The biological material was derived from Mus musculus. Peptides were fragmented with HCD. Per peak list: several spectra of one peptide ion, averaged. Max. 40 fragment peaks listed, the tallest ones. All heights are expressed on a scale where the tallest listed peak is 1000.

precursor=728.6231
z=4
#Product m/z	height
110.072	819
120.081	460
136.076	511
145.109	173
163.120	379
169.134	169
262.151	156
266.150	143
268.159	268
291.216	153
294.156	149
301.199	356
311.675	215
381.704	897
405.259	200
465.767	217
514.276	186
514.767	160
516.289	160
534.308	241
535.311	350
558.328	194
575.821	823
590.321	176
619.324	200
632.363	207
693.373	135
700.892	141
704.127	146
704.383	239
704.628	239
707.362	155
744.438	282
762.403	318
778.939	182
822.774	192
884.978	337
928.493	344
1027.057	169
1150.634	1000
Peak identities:
1150.634,y9
575.821,y9^2
632.363,y10^2 +I
700.892,y11^2 +H
778.939,y13^2 +GV
884.978,y15^2 +PD
590.321,y15^3
928.493,y16^2 +S
301.199,b2 +[iTRAQ4plex]-GV
535.311,b4 +PH
268.159,b4^2
311.675,b5^2 +S
762.403,b7-H3PO4
381.704,b7-H3PO4^2
707.362,b14-H3PO4^2
704.127,precursor-H3PO4^4
294.156,internal GVH
619.324,internal PDGVHI
110.072,imm. H
136.076,imm. Y
145.109,whole tag
704.383,precursor-H3PO4^4 13C
704.628,precursor-H3PO4^4 13C2
Proposed peptide: [iTRAQ4plex]-GVPHSAS[Phospho]PVSPDGVHIPLK[iTRAQ4plex]EYSGGR
Est. probability: 85%
Not ruled out: none close
Formula: C120[13C]6H200N35[15N]2O40P; Intensity explained: 70%; Cleavages seen: 9 of 24; Source protein: Inactive rhomboid protein 2 (Rhbdf2, Q80WQ6); Species: Mus musculus